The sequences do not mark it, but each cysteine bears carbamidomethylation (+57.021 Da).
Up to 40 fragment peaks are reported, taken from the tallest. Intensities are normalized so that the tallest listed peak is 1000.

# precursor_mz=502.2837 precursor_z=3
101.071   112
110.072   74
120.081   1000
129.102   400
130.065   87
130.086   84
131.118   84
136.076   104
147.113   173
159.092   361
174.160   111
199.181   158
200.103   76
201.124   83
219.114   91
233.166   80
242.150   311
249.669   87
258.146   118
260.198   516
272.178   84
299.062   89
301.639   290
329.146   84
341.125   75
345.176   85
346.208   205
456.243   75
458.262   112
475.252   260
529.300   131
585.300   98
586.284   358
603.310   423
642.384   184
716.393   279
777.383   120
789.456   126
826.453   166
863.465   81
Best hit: TKDIIAFLQEAQK, probability 0.98
PTMs: none | Formula: C68H113N17O21 | Theoretical neutral mass: 1503.8297 Da | Precursor mass error: -0.3 ppm | Bonds covered: 8 of 12 | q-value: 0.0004 | Measured neutral mass: 1503.829 Da
Peaks accounted for:
101.071   112 "imm. Q"
110.072   74 "?"
120.081   1000 "imm. F"
129.102   400 "y1-H2O"
130.065   87 "?"
130.086   84 "y1-NH3"
131.118   84 "?"
136.076   104 "?"
147.113   173 "y1"
159.092   361 "?"
174.160   111 "?"
199.181   158 "?"
200.103   76 "internal AQ"
201.124   83 "?"
219.114   91 "internal AF"
233.166   80 "?"
242.150   311 "internal LQ"
249.669   87 "?"
258.146   118 "y2-NH3"
260.198   516 "?"
272.178   84 "?"
299.062   89 "?"
301.639   290 "?"
329.146   84 "internal QEA"
341.125   75 "?"
345.176   85 "b3"
346.208   205 "y3"
456.243   75 "?"
458.262   112 "b4"
475.252   260 "y4"
529.300   131 "?"
585.300   98 "y5-H2O"
586.284   358 "y5-NH3"
603.310   423 "y5"
642.384   184 "b6"
716.393   279 "y6"
777.383   120 "?"
789.456   126 "b7"
826.453   166 "?"
863.465   81 "y7"

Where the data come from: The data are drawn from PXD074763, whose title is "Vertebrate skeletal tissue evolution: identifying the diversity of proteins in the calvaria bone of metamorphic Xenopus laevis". Derived from Xenopus laevis. Experimental condition: material: calvaria bone (frontoparietal); time: stage NF60 (metamorphic tadpole). Peptides were generated by digestion with trypsin. For these measurements the instrument was Q Exactive HF-X. Fragments with a clear isotope pattern were recalculated as singly charged ions.